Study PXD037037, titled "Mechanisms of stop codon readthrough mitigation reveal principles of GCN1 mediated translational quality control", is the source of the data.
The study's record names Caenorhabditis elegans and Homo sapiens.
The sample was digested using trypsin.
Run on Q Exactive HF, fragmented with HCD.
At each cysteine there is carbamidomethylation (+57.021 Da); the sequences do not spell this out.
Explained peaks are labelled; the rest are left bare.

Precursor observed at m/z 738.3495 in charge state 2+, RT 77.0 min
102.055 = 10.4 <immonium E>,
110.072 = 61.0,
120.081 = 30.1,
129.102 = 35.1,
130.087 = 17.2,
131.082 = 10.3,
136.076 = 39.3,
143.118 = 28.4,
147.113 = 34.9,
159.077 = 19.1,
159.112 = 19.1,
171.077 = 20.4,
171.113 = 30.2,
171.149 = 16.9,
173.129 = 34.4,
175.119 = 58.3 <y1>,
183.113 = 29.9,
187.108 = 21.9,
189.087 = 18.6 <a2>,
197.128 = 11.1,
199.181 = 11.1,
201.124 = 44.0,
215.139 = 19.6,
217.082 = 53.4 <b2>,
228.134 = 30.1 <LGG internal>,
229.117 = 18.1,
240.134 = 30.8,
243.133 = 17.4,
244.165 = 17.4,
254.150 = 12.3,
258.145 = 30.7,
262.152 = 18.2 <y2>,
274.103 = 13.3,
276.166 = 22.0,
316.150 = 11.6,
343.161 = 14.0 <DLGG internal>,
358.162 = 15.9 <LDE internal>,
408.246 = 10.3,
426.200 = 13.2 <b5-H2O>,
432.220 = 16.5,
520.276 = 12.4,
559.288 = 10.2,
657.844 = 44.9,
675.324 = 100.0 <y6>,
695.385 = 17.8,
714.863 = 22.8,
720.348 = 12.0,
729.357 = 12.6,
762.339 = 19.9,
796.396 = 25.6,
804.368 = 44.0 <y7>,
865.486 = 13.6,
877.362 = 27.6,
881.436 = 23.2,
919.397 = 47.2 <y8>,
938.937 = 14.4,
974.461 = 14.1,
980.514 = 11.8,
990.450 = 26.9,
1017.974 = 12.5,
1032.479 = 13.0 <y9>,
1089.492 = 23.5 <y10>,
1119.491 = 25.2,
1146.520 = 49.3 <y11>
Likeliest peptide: TDLGGLDEPGCVSR (confidence 0.90)
Chemical formula: C59H98N18O24S; Precursor error: +8.3 ppm; Matched intensity: 32%; Bonds covered: 9 of 13; Protein match: Acyl_transf_3 domain-containing protein (oac-59, A3QMB6); Observed mass: 1474.684 Da; Order not shown by the fragments: T1-D2, P9-V12